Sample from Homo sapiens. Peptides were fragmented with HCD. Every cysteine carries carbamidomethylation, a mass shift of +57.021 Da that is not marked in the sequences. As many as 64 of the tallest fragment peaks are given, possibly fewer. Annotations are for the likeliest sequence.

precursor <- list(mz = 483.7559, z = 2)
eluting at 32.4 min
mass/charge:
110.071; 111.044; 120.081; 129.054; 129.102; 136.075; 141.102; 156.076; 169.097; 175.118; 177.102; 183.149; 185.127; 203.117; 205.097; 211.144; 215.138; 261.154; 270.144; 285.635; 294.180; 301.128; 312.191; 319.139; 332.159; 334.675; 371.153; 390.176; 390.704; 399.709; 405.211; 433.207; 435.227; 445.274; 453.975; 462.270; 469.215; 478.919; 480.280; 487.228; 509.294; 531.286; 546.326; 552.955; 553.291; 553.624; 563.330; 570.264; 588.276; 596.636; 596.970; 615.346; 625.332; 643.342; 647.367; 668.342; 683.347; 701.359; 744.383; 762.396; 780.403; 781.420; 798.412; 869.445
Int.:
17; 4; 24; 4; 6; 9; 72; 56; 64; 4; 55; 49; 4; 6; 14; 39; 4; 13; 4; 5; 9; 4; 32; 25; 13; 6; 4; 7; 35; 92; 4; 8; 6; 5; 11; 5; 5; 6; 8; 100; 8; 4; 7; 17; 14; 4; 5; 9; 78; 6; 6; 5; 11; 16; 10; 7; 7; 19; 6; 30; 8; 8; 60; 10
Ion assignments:
156.076: y1
319.139: y2
390.176: y3
487.228: y4
588.276: y5
701.359: y6
798.412: y7
399.709: y7++
869.445: y8
435.227: y8++
169.097: b2
480.280: b5
301.128: y2-H2O
469.215: y4-H2O
570.264: y5-H2O
285.635: y5-H2O++
683.347: y6-H2O
780.403: y7-H2O
390.704: y7-H2O++
462.270: b5-H2O
141.102: a2
183.149: PL-CO internal
211.144: PL internal
215.138: LT internal
270.144: TPA internal
294.180: PLT-H2O internal
312.191: PLT internal
332.159: PAY internal
433.207: TPAY internal
643.342: PLTPAY internal
110.071: H immonium
136.075: Y immonium
Peptide call: PAPLTPAYH
ID confidence: 0.99
PTMs: none; Formula: C46H67N11O12; Backbone bonds with an ion: 8 of 8; Source protein: Rho guanine nucleotide exchange factor 7 (ARHGEF7, Q14155); Position in protein: 613-621; Protein's organism: Homo sapiens; Precursor neutral mass: 965.497 Da; Residues whose order the peaks leave open: none
Probable second peptide in the scan: GFDTTAINK (2+), giving b2 205.097, y2 261.154, y4 445.274, y5 546.326, y6 647.367, y7 762.396